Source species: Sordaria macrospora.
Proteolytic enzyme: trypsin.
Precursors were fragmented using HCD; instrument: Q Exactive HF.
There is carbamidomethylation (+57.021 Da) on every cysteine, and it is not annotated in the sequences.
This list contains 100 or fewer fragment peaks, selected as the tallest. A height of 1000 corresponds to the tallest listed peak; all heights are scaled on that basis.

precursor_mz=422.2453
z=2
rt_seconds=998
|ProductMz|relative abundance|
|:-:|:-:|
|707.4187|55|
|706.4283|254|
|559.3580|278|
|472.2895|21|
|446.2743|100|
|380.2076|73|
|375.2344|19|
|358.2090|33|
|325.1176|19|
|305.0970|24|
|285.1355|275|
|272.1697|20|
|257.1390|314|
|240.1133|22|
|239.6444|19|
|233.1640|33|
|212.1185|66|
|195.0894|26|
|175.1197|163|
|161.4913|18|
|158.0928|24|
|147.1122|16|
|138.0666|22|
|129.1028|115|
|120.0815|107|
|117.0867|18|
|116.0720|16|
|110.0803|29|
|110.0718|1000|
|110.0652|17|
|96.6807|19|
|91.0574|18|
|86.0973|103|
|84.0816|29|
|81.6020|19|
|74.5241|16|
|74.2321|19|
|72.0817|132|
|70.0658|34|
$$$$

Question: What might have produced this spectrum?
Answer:
  HFIATVR - firm

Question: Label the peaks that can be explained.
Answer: 72.0817 [imm. V] | 86.0973 [imm. L/I] | 110.0718 [imm. H] | 120.0815 [imm. F] | 158.0928 [y1-17] | 175.1197 [y1] | 257.1390 [a2] | 285.1355 [b2] | 358.2090 [y3-17] | 375.2344 [y3] | 380.2076 [b3-18] | 446.2743 [y4] | 559.3580 [y5] | 706.4283 [y6]

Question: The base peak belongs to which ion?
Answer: That peak, m/z 110.0718, is imm. H: the immonium ion of histidine.